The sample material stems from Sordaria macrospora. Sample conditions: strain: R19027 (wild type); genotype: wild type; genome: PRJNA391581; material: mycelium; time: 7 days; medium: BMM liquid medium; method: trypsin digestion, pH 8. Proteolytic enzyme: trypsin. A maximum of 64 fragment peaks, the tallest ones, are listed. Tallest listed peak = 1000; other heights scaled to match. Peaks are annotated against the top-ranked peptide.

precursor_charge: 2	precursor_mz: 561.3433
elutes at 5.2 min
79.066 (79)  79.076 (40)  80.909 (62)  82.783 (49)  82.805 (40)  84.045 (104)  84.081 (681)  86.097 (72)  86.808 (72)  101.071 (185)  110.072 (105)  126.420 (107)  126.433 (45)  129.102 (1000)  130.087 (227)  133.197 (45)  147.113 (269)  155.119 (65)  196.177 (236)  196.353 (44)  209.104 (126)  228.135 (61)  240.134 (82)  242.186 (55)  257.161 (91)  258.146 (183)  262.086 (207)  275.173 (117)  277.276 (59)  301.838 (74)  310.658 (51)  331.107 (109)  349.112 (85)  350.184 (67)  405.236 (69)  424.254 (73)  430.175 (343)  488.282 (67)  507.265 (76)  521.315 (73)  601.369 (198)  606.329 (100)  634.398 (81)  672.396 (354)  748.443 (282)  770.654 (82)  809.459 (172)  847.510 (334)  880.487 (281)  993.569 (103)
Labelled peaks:
ion	m/z
y1	147.113
y2	275.173
y4	488.282
y5	601.369
y6	672.396
y7	809.459
y7++	405.236
y8	880.487
y9	993.569
b2	242.186
b5	521.315
b6	634.398
b7	748.443
b8	847.510
b8++	424.254
y1-H2O	129.102
y1-NH3	130.087
y2-H2O	257.161
y2-NH3	258.146
internal AH	209.104
internal LN	228.135
immonium Q-NH3	84.045
immonium K-NH3	84.081
immonium L/I	86.097
immonium Q	101.071
immonium H	110.072
Assignment: KLAHALNVQK (99%)
Modifications: none
Calculated mass: 1120.6717 Da
Intensity explained: 71%
Protein match: Uncharacterized protein (SMACR_01306, A0A8S8ZXV2)
Measured neutral mass: 1120.672 Da
Residues whose order the peaks leave open: none